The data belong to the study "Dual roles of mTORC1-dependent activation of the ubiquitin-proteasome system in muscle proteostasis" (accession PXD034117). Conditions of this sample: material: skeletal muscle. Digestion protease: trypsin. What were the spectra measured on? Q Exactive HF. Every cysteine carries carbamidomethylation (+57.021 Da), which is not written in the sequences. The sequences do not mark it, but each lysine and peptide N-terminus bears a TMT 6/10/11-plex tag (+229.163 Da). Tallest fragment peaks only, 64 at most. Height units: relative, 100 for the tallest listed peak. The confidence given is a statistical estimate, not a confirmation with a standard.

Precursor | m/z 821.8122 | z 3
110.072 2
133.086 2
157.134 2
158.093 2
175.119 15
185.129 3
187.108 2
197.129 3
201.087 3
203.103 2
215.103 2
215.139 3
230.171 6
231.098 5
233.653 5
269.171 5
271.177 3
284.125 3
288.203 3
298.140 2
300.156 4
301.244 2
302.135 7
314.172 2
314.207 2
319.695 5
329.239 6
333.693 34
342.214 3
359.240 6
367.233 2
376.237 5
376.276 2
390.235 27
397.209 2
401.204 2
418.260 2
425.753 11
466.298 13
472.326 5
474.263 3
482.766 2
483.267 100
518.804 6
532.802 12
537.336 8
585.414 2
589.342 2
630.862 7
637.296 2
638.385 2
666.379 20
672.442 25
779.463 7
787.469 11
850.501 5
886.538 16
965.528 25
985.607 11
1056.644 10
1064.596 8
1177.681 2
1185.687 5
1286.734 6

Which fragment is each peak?
175.119 = y1; 288.203 = y2; 359.240 = y3; 472.326 = y4; 585.414 = y5; 672.442 = y6; 787.469 = y7; 886.538 = y8; 985.607 = y9; 1056.644 = y10; 1185.687 = y11; 1286.734 = y12; 329.239 = b1; 466.298 = b2; 233.653 = b2^2; 537.336 = b3; 269.171 = b3^2; 666.379 = b4; 333.693 = b4^2; 779.463 = b5; 390.235 = b5^2; 850.501 = b6; 425.753 = b6^2; 965.528 = b7; 483.267 = b7^2; 1064.596 = b8; 532.802 = b8^2; 1177.681 = b9; 589.342 = b9^2; 158.093 = y1-17; 271.177 = y2-17; 342.214 = y3-17; 474.263 = b7-18^2; 630.862 = b10-18^2; 301.244 = a1; 638.385 = a4; 157.134 = internal-LA-28; 185.129 = internal-LA; 187.108 = internal-DV-28; 197.129 = internal-LT-18; 201.087 = internal-AE; 203.103 = internal-TE-28; 215.103 = internal-DV; 215.139 = internal-LT; 231.098 = internal-TE; 284.125 = internal-TEA-18; 300.156 = internal-LAD; 302.135 = internal-TEA; 314.172 = internal-AEL; 314.207 = internal-VLT; 401.204 = internal-TEAV; 110.072 = imm(H); 230.171 = intact tag

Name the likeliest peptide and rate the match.
  VHAELADVLTEAVVDSILAIR	99%

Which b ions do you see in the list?
b1, b2, b3, b4, b5, b6, b7, b8 and b9.